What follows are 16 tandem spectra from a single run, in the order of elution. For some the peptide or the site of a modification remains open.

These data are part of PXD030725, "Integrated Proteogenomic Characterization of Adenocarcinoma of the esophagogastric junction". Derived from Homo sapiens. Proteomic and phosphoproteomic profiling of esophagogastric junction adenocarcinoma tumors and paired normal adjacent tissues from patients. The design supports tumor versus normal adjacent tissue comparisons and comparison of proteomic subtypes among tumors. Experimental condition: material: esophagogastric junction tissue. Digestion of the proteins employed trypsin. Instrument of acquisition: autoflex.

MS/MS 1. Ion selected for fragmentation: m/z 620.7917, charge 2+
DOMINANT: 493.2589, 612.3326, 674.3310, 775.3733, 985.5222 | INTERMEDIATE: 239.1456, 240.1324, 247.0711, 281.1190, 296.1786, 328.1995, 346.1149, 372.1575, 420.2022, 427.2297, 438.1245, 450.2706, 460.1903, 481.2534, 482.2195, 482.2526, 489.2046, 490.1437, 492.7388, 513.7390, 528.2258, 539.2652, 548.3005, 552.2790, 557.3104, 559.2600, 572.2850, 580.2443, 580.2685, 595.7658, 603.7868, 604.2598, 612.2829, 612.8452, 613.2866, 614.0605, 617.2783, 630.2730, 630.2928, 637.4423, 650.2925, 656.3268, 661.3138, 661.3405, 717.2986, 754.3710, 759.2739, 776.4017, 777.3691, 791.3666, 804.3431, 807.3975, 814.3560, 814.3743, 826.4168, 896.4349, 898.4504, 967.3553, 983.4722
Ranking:
1) NPSKPHFNHY: very weak, 35%
2) something else: moderate, 65%
Labelled peaks:
580.2443 y4
717.2986 y5
814.3560 y6
427.2297 b4
661.3405 b6
281.1190 b3-H2O
791.3666 b7-NH3
612.2829 parent-NH3^2+

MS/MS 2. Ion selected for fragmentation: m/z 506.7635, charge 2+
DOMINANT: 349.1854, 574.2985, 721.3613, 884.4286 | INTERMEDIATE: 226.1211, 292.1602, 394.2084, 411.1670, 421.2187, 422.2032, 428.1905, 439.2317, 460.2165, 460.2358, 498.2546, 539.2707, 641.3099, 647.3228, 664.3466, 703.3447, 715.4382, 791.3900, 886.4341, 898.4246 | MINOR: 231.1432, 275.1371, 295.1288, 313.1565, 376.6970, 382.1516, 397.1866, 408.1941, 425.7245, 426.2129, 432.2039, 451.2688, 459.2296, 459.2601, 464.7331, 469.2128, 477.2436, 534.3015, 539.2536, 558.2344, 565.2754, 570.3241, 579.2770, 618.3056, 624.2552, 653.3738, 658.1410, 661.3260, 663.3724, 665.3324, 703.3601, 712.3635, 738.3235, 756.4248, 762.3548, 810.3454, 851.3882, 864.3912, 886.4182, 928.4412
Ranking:
1) KYFPQW(ox)K: moderate, 70%
2) something else: very weak, 30%
Labelled peaks:
349.1854 y2
477.2436 y3
574.2985 y4
721.3613 y5
884.4286 y6
292.1602 b2
439.2317 b3
664.3466 b5
459.2296 y3-H2O
460.2165 y3-NH3
275.1371 b2-NH3
421.2187 b3-H2O
422.2032 b3-NH3
647.3228 b5-NH3
498.2546 parent-NH3^2+
428.1905 int. PQW(ox)

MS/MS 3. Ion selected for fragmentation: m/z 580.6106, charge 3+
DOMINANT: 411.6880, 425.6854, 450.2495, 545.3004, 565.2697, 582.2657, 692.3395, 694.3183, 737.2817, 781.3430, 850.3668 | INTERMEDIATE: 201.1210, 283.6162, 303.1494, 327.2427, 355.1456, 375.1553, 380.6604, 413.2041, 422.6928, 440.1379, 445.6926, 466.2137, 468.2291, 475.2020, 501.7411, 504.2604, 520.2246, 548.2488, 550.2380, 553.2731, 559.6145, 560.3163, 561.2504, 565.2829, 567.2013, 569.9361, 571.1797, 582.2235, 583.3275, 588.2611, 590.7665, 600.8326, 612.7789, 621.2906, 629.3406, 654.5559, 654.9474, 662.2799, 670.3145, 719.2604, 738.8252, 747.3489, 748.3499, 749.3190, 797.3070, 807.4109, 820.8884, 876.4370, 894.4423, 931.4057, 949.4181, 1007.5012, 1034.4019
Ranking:
1) LSTSKGDDLLAMMDEL at M+1: very weak, 30%
2) GGM(ox)TRNRGAGGFGGGGGTR at M+1: very weak, 25%
3) something else: weak, 45%
Another sequence also explains some of the peaks.
Labelled peaks for the leading candidate:
201.1210 b2

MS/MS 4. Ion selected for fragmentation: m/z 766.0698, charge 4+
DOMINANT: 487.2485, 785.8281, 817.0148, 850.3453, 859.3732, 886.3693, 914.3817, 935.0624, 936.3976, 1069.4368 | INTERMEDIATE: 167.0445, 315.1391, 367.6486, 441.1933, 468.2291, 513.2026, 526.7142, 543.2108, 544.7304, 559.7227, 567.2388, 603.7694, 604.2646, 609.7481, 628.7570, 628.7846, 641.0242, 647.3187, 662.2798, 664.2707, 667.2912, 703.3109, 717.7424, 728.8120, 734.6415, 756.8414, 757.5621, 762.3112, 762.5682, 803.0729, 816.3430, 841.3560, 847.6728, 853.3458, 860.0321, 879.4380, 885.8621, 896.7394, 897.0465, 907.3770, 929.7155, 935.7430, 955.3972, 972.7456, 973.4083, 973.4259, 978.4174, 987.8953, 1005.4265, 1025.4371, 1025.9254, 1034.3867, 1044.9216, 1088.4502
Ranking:
1) EEDLEDKNNFGAEPPHQN(deam)GEC(cam)YPNEK: strong, 85%
2) EEDLEDKNNFGAEPPHQ(deam)NGEC(cam)YPNEK: very weak, 5%
These differ only in where the modification sits.
Mods: deamidation on N18 and carbamidomethylation on C21
Intensity explained: 43%
Protein: Heat shock protein 105 kDa (HSPH1, Q92598)
Residues whose order the peaks leave open: L4-K7, P14-Y22, P23-K26
Labelled peaks for the leading candidate:
487.2485 y4
785.8281 y13^2+
850.3453 y14^2+
567.2388 y14^3+
885.8621 y15^2+
914.3817 y16^2+
987.8953 y17^2+
1044.9216 y18^2+
896.7394 y23^3+
935.0624 y24^3+
859.3732 b7
973.4083 b8
978.4174 y8-H2O
841.3560 b7-H2O
955.3972 b8-H2O
1069.4368 b9-H2O
886.3693 y15^2+ M+1

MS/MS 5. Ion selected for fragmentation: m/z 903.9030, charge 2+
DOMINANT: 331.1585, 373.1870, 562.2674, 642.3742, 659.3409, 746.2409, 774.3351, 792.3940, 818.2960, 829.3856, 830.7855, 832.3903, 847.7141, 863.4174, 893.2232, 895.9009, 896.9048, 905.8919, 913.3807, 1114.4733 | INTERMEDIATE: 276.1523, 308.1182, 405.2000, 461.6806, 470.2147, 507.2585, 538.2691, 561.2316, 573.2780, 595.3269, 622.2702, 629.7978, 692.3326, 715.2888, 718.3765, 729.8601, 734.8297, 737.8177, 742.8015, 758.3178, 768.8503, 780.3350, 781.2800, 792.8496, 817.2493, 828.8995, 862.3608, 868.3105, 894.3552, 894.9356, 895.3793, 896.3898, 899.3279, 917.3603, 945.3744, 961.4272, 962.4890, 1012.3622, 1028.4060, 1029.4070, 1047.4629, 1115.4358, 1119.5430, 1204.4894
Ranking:
1) C(triox)HEDNVVVAVDSTTNR: very weak, 35%
2) something else: moderate, 65%
Labelled peaks:
792.3940 y7
863.4174 y8
962.4890 y9
746.2409 b6
1114.4733 b10
373.1870 y3-NH3
895.3793 parent-NH3^2+

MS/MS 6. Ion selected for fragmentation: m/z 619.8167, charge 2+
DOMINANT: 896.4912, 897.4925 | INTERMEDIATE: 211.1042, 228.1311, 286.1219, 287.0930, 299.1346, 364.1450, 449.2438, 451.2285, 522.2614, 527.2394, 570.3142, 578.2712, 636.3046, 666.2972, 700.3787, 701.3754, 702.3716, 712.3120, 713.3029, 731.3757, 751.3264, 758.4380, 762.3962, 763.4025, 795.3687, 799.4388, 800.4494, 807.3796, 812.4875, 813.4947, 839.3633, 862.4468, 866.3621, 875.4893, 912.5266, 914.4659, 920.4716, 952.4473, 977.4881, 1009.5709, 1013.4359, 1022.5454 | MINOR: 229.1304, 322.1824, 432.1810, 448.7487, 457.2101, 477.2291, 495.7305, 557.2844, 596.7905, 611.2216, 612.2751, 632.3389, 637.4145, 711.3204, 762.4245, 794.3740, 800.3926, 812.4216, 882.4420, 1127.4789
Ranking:
1) SEFILATGSADK: strong, 85%
2) something else: very weak, 15%
Mods: none
Intensity explained: 11%
Residues whose order the peaks leave open: S1-E2, L5-A6, G8-A10, D11-K12
Labelled peaks:
578.2712 y6
875.4893 y9
1022.5454 y10
364.1450 b3
477.2291 b4
762.3962 b7
977.4881 b10

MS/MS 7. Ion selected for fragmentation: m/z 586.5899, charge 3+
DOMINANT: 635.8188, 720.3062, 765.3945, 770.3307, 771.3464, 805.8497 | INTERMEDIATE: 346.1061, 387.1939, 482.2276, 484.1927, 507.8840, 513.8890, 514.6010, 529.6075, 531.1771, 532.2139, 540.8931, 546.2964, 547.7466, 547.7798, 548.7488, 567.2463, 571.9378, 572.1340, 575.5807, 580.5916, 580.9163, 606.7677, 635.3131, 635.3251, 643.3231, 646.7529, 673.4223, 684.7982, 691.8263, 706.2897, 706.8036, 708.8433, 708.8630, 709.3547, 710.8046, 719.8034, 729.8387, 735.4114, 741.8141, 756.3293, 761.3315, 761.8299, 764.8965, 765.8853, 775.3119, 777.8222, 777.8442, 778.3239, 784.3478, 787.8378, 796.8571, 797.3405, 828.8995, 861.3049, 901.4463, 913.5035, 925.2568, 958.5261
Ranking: unidentified

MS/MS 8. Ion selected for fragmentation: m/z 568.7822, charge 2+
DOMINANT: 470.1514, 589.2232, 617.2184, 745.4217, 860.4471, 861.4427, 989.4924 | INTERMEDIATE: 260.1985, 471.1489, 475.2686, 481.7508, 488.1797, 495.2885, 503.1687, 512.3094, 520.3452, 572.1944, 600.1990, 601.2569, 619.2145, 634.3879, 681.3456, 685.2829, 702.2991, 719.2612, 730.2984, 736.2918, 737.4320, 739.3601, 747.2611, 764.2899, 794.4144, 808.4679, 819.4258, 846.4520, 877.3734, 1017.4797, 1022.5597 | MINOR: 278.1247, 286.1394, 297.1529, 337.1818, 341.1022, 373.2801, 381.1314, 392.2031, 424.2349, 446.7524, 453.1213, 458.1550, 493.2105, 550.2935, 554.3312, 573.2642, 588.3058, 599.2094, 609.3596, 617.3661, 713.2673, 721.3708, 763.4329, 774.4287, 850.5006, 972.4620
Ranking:
1) FED(-h2o)ENFILK: moderate, 70%
2) FEDE(-h2o)NFILK: very weak, 10%
3) something else: very weak, 20%
These differ only in where the modification sits.
Protein: Peptidyl-prolyl cis-trans isomerase A (PPIA, P62937)
Labelled peaks for the leading candidate:
260.1985 y2
373.2801 y3
520.3452 y4
634.3879 y5
763.4329 y6
860.4471 y7
989.4924 y8
503.1687 b4
617.2184 b5
764.2899 b6
877.3734 b7
617.3661 y5-NH3
745.4217 y6-H2O
599.2094 b5-H2O
600.1990 b5-NH3
747.2611 b6-NH3
972.4620 b8-H2O
589.2232 a5
736.2918 a6
470.1514 int. ED(-h2o)EN
488.1797 int. D(-h2o)ENF
861.4427 y7 M+1

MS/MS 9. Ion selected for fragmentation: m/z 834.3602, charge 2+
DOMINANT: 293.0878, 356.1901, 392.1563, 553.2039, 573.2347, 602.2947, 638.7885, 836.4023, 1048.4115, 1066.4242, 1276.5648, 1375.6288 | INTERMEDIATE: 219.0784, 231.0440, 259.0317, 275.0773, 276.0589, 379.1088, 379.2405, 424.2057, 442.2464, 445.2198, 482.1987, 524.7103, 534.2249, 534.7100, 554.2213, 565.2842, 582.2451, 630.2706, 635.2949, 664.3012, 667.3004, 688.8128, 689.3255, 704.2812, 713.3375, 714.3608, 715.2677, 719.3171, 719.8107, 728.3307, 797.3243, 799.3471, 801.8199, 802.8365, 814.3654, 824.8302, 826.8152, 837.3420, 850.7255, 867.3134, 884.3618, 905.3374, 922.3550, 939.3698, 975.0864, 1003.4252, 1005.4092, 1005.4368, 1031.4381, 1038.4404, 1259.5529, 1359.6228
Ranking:
1) QAGVC(cam)FGDSGSPLVC(cam)N: strong, 90%
Mods: carbamidomethylation on C5 and carbamidomethylation on C15
Intensity explained: 47%
Protein: Neutrophil elastase (ELANE, P08246)
Residues whose order the peaks leave open: Q1-V4, C5-F6, G7-S9, P12-L13, C15-N16
Labelled peaks:
293.0878 y2
392.1563 y3
602.2947 y5
689.3255 y6
1005.4368 y10
356.1901 b4
922.3550 b9
1066.4242 b11
1276.5648 b13
1375.6288 b14
275.0773 y2-H2O
728.3307 y7-H2O
905.3374 b9-NH3
1048.4115 b11-H2O
1259.5529 b13-NH3

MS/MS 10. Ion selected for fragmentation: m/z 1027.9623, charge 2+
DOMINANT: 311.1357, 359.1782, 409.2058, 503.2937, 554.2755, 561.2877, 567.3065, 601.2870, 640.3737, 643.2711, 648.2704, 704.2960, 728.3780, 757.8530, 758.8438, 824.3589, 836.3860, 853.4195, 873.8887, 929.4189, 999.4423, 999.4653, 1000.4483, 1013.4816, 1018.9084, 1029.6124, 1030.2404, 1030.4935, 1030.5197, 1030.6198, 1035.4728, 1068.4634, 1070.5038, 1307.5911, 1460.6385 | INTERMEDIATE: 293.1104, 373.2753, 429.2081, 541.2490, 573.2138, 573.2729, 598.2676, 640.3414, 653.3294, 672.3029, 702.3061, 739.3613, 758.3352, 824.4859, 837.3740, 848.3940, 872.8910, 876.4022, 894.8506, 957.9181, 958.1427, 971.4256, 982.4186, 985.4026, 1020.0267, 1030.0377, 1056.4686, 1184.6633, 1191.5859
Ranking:
1) WVNEAQEAASSDNIMVQY: weak, 55%
2) something else: weak, 45%
Labelled peaks:
409.2058 y3
653.3294 y5
1056.4686 y9
999.4423 b9
293.1104 y2-NH3
982.4186 b9-NH3
1068.4634 b10-H2O

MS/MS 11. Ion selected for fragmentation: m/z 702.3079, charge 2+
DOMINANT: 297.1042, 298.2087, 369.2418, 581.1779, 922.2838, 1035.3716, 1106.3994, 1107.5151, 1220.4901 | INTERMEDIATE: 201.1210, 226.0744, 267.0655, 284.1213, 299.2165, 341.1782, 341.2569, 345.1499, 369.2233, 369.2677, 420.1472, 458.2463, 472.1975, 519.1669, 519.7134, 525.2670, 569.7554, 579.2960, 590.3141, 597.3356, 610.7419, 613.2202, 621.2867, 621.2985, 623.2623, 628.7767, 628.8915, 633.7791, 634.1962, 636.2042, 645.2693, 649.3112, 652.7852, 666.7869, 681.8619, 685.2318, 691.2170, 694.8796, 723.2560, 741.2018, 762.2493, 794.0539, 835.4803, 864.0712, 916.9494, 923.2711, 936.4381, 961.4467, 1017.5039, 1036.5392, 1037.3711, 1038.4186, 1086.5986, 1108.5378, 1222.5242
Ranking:
1) ALLAIC(cam)AGDAEDY, carrying a sodium ion in place of a proton (+21.982 Da) at an undetermined site: strong, 90%
Protein: Annexin A10 (ANXA10, Q9UJ72)
Labelled peaks:
297.1042 y2
519.1669 y4
634.1962 y5
691.2170 y6
762.2493 y7
922.2838 y8
1035.3716 y9
1106.3994 y10
298.2087 b3
369.2418 b4
1107.5151 b11
1222.5242 b12

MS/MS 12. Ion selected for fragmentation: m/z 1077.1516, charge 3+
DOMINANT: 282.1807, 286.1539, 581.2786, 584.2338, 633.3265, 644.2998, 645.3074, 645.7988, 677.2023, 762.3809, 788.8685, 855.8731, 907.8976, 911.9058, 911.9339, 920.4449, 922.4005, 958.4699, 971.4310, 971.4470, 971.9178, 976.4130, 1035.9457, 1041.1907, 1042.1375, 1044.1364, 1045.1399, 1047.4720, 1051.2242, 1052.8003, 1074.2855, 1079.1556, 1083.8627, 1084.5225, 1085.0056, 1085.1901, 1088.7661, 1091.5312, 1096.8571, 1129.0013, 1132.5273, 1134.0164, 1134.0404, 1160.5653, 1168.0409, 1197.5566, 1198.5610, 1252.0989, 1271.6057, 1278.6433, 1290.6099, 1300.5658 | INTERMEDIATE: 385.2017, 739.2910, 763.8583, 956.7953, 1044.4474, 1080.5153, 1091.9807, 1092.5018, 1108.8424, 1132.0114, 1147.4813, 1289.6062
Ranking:
1) HGFESGDFVSFSEVQGMVELN(deam)GNQPM(ox)EIK: weak, 55%
2) HGFESGDFVSFSEVQGMVELNGNQ(deam)PM(ox)EIK: very weak, 15%
3) HGFESGDFVSFSEVQGMVELNGN(deam)QPM(ox)EIK: very weak, 10%
4) something else: very weak, 20%
These differ only in where the modification sits.
Labelled peaks for the leading candidate:
633.3265 y5
1047.4720 y9
1160.5653 y10
1289.6062 y11
645.3074 y11^2+
788.8685 y14^2+
976.4130 b9
855.8731 b16^2+
1091.9807 b20^2+
1271.6057 y11-H2O
1168.0409 y21-H2O^2+

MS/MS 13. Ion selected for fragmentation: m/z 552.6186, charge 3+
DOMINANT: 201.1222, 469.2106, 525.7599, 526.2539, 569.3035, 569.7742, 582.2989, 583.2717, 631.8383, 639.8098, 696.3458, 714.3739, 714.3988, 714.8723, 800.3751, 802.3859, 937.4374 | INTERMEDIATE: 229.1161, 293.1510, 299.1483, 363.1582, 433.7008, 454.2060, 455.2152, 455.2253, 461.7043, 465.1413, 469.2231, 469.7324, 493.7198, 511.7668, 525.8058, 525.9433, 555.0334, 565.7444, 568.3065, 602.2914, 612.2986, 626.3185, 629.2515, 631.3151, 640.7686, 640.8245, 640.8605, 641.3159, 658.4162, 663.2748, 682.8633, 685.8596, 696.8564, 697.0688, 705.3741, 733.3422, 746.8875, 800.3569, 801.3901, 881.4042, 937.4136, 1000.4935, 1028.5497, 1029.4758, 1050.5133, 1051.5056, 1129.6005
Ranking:
1) DIGWRPDSTHLLVF: strong, 85%
2) something else: very weak, 15%
Mods: none
Intensity explained: 18%
Protein: Integrin beta-4 (ITGB4, P16144)
Residues whose order the peaks leave open: D1-I2, W4-R5, P6-H10, V13-F14
Labelled peaks:
1028.5497 y9
685.8596 y11^2+
714.3739 y12^2+
229.1161 b2
583.2717 b10^2+
639.8098 b11^2+
696.3458 b12^2+
705.3741 y12-H2O^2+
454.2060 b4-H2O
455.2152 b8-H2O^2+
201.1222 a2

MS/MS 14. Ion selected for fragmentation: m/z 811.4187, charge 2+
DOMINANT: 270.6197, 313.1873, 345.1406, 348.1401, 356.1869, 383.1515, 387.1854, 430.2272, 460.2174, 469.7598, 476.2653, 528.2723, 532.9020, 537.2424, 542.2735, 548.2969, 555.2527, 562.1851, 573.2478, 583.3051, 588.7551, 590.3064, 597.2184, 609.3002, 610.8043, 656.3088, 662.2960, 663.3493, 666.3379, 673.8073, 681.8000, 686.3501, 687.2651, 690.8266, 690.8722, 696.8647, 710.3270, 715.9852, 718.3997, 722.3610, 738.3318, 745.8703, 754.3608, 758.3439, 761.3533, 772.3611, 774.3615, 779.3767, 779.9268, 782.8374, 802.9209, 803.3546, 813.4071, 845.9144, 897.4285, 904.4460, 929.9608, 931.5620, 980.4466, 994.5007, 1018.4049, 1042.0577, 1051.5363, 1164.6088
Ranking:
1) SAADLSM(ox)LVLESLEK: weak, 50%
2) something else: weak, 50%
Labelled peaks:
476.2653 y4
718.3997 y6
1164.6088 y10
696.8647 y12^2+
345.1406 b4
904.4460 b9
802.9209 parent-NH3^2+

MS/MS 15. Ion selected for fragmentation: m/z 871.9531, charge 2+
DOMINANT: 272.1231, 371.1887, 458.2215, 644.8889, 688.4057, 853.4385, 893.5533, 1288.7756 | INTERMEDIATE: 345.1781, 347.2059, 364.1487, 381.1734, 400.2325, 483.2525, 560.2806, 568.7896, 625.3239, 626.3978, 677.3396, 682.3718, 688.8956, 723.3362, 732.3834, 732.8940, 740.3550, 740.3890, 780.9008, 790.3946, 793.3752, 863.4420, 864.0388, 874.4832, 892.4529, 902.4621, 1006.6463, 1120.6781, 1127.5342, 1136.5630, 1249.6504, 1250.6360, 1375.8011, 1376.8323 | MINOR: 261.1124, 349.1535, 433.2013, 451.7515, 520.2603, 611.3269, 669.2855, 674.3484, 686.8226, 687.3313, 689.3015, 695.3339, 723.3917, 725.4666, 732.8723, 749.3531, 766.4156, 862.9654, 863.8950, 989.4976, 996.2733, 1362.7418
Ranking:
1) KPVEGYDISFLITNF: very strong, 99%
Mods: none
Intensity explained: 18%
Protein: Actin-related protein 2/3 complex subunit 4 (ARPC4, P59998)
Residues whose order the peaks leave open: K1-Y6, D7-I8, N14-F15
Labelled peaks:
381.1734 y3
674.3484 b6
902.4621 b8
989.4976 b9
1136.5630 b10
568.7896 b10^2+
1249.6504 b11
625.3239 b11^2+
1362.7418 b12
732.3834 b13^2+
364.1487 y3-NH3
560.2806 b10-NH3^2+
723.3917 b13-H2O^2+
780.9008 b14-NH3^2+
862.9654 parent-H2O^2+
863.4420 parent-NH3^2+

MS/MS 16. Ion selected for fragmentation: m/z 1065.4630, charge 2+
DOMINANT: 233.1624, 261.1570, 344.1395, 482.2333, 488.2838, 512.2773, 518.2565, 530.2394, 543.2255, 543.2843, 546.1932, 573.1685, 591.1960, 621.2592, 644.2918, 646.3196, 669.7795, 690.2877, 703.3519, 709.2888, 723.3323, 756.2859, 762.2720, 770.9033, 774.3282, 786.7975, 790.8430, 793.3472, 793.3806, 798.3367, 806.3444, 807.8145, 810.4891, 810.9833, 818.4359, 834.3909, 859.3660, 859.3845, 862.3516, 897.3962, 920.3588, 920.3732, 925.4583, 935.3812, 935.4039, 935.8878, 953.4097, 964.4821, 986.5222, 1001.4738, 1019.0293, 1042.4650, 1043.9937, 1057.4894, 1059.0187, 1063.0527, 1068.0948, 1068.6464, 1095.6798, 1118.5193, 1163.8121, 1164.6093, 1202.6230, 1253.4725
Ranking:
1) FLVPDMMDDIC(cam)QEQFLE: moderate, 70%
2) something else: very weak, 30%
Labelled peaks:
793.3806 y6
953.4097 y7
261.1570 b2
703.3519 b6
834.3909 b7
518.2565 y4-H2O
935.4039 y7-H2O
233.1624 a2